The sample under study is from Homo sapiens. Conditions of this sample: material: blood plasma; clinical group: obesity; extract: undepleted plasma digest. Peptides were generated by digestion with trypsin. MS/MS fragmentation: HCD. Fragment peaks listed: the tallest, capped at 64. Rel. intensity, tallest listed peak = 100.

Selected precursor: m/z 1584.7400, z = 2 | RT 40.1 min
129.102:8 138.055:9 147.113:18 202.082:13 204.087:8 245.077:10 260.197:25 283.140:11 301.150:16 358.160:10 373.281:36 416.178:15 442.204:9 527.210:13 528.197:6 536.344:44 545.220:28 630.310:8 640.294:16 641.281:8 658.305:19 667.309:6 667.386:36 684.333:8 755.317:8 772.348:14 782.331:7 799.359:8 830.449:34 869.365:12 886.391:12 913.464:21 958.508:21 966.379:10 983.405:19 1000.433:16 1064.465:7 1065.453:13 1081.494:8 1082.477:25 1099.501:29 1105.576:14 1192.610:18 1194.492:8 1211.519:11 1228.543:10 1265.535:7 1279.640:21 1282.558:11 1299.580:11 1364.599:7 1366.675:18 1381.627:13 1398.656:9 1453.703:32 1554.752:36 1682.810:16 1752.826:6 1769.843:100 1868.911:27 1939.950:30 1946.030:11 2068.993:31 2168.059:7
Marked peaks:
| m/z | ion |
|---|---|
| 129.102 | y1-18 |
| 147.113 | y1 |
| 202.082 | b2 |
| 245.077 | internal DE |
| 260.197 | y2 |
| 283.140 | b3-18 |
| 301.150 | b3 |
| 358.160 | internal DEL |
| 373.281 | y3 |
| 416.178 | b4 |
| 442.204 | internal NNNV |
| 527.210 | b5-18 |
| 528.197 | b5-17 |
| 536.344 | y4 |
| 545.220 | b5 |
| 630.310 | a6 |
| 640.294 | b6-18 |
| 641.281 | b6-17 |
| 658.305 | b6 |
| 667.386 | y5 |
| 755.317 | b7-17 |
| 772.348 | b7 |
| 830.449 | y6 |
| 869.365 | b8-17 |
| 886.391 | b8 |
| 958.508 | y7 |
| 983.405 | b9-17 |
| 1000.433 | b9 |
| 1081.494 | b10-18 |
| 1082.477 | b10-17 |
| 1099.501 | b10 |
| 1105.576 | y8 |
| 1192.610 | y9 |
| 1211.519 | b11-17 |
| 1228.543 | b11 |
| 1279.640 | y10 |
| 1282.558 | b12-17 |
| 1299.580 | b12 |
| 1366.675 | y11 |
| 1381.627 | b13-17 |
| 1398.656 | b13 |
| 1453.703 | y12 |
| 1554.752 | y13 |
| 1682.810 | y14 |
| 1752.826 | y15-17 |
| 1769.843 | y15 |
| 1868.911 | y16 |
| 1939.950 | y17 |
| 2068.993 | y18 |
| 2168.059 | y19 |
Plausible peptides:
- NSVDELNNNVEAVSQTSSSSFQYMYLLK selected as M+1	0.90
Chemical formula: C136H211N35O50S | Calculated mass: 3166.4765 Da | Matched intensity: 88% | Bond coverage: 26 of 27 | Observed mass: 3167.465 Da (M+1 peak) | Residues whose order the peaks leave open: N1-S2